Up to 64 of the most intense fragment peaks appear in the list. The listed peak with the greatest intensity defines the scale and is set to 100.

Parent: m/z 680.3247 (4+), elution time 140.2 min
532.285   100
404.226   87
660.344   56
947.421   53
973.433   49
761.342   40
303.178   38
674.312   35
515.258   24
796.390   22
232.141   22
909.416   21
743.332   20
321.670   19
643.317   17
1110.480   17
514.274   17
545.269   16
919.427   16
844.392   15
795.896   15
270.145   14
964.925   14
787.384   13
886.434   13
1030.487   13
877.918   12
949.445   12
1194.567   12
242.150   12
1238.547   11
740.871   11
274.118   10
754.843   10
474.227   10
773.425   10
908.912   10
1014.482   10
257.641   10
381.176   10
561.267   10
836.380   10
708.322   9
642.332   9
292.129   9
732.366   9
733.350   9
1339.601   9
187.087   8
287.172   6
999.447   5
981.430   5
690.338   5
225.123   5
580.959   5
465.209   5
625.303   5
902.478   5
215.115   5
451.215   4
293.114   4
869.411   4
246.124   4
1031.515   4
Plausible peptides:
* SRTEAESWYQTK[+57.0215]YEELQQTAGR (90%)
Mods: carbamidomethylation on K12
Elemental formula: C116H176N34O42
Calculated monoisotopic mass: 2717.2681 Da
Backbone bonds with an ion: 17 of 21
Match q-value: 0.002
Protein match: Keratin, type II cytoskeletal 5 (KRT5, P13647)
Protein's organism: Homo sapiens
Order not fixed by the main ion series: S1-E4, G21-R22
Interpreted peaks: y_2-17 = 215.115, y_2 = 232.141, internal-LQ = 242.150, internal-SW-28 = 246.124, y_5-18^2 = 257.641, internal-SW = 274.118, internal-TK[+57.0215] = 287.172, internal-YQ = 292.129, internal-YE = 293.114, y_3 = 303.178, y_6-18^2 = 321.670, b_7^2 = 381.176, y_4 = 404.226, b_8-18^2 = 465.209, b_4 = 474.227, y_5-18 = 514.274, y_5-17 = 515.258, y_5 = 532.285, b_5 = 545.269, y_6-18 = 642.332, y_6-17 = 643.317, y_6 = 660.344, b_6 = 674.312, y_12-17^2 = 732.366, a_7 = 733.350, y_12^2 = 740.871, b_7-18 = 743.332, b_7 = 761.342, y_7 = 773.425, y_13-18^2 = 795.896, y_13-17^2 = 796.390, b_13^2 = 844.392, y_14-17^2 = 877.918, y_14^2 = 886.434, y_8 = 902.478, b_14^2 = 908.912, b_14^2+i = 909.416, a_8 = 919.427, b_8 = 947.421, b_15-17^2 = 964.925, b_15^2 = 973.433, y_9-17 = 1014.482, y_9 = 1031.515, b_9 = 1110.480, y_10 = 1194.567, b_10 = 1238.547, b_11 = 1339.601

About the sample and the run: Organism(s): Escherichia coli. Sample details: material: seawater plankton. The peptides result from digestion with trypsin. The peptides were measured on Q Exactive.